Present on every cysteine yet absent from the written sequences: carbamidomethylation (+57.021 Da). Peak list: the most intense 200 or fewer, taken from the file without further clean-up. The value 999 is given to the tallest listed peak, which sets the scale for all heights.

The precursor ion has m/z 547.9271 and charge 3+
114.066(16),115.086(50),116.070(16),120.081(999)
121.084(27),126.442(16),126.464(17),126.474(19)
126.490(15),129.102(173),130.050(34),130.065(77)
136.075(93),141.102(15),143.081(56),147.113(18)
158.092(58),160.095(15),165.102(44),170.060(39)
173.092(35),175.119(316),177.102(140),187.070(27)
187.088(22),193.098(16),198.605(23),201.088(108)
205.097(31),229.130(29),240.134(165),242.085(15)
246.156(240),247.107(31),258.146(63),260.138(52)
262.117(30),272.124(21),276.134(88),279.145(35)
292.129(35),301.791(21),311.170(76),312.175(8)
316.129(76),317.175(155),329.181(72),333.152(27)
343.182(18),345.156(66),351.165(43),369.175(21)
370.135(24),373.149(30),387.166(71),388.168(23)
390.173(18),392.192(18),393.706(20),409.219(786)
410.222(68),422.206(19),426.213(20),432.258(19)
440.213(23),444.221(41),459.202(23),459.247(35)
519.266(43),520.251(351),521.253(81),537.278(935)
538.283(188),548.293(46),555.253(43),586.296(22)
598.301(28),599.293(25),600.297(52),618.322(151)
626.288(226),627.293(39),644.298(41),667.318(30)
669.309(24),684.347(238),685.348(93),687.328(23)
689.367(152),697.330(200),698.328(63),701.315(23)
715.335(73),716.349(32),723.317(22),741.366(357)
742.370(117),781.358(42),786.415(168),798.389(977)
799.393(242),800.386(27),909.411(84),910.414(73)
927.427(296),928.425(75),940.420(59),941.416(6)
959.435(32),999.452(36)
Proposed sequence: EKWEAAEGGFQYAR, high, 99%
Mods: none
Chemical formula: C74H104N20O23
Theoretical neutral mass: 1640.7583 Da
Error: +0.7 ppm
Bond coverage: 11 of 13
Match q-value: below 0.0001
Protein match: MTHFR SAM-binding regulatory domain-containing protein (SMACR_00862, A0A8S9A7I5)
Species: Sordaria macrospora
Precursor neutral mass: 1640.759 Da
Order taken from the database: E1-K2, E4-A5
Peak assignments: 115.086 (int AA-CO); 120.081 (immonium F); 121.084 (immonium F isotope); 136.075 (immonium Y); 143.081 (int AA); 158.092 (y1-NH3); 173.092 (int EA-CO); 175.119 (y1); 177.102 (int GF-CO); 187.070 (int EG); 201.088 (int EA); 205.097 (int GF); 229.130 (y2-NH3); 240.134 (b2-H2O); 246.156 (y2); 258.146 (b2); 262.117 (int GGF); 272.124 (int EAA); 276.134 (int FQ); 292.129 (int QY); 316.129 (int WE); 333.152 (int GFQ); 387.166 (int WEA); 388.168 (int WEA isotope); 392.192 (y3-NH3); 409.219 (y3); 410.222 (y3 isotope); 426.213 (b3-H2O); 444.221 (b3); 519.266 (y4-H2O); 520.251 (y4-NH3); 521.253 (y4-NH3 isotope); 537.278 (y4); 538.283 (y4 isotope); 555.253 (b4-H2O); 626.288 (b5-H2O); 627.293 (b5-H2O isotope); 644.298 (b5); 667.318 (y5-NH3); 684.347 (y5); 685.348 (y5 isotope); 697.330 (b6-H2O); 698.328 (b6-H2O isotope); 715.335 (b6); 741.366 (y6); 742.370 (y6 isotope); 781.358 (y7-NH3); 798.389 (y7); 799.393 (y7 isotope); 909.411 (y8-H2O); 910.414 (y8-H2O isotope); 927.427 (y8); 928.425 (y8 isotope); 940.420 (b9-H2O); 941.416 (b9-H2O isotope)

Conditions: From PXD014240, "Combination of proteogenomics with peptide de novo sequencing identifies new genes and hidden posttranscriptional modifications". Source organism: Sordaria macrospora. Recorded for this sample: strain: R19027 (wild type); genotype: wild type; genome: PRJNA391581; material: mycelium; time: 7 days; medium: BMM liquid medium; method: trypsin digestion, pH 8. Proteolysis: trypsin.